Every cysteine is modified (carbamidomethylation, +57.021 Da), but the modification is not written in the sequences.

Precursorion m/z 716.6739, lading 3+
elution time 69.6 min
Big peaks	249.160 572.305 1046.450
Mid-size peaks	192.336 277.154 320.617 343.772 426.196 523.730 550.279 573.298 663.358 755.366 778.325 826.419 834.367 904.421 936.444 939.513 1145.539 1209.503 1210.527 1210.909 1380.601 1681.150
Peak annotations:
572.31 → y5+
834.37 → y7+ +M[Oxidation]D
1046.45 → y9+ +PD
523.73 → y9++
1209.50 → y10+ +Y
936.44 → y17++
277.15 → b2+ +YI
826.42 → b8+
939.51 → b9+ +I
249.16 → a2+
426.20 → internal-PDNV
Match: YIANLGHGIYPDM[Oxidation]DPDNVK
Conf.: 90%
Other candidates: none close
PTMs: oxidation on M13 | Elemental formula: C95H142N24O31S | Theoretical neutral mass: 2146.9994 Da | Precursor error: +0.2 ppm | Explained intensity: 70% | Bonds covered: 6 of 18 | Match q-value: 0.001 | Source protein: Uroporphyrinogen decarboxylase (RvY_03004-1, A0A1D1UMF0) | Position in protein: 344-362 | Organism: Ramazzottius varieornatus

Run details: Species in the dataset: Ramazzottius varieornatus and Hypsibius exemplaris. Conditions of this sample: material: storage cells; treatment: starved 48 h. The proteins had been digested by trypsin. Setup: Orbitrap Exploris 480, HCD.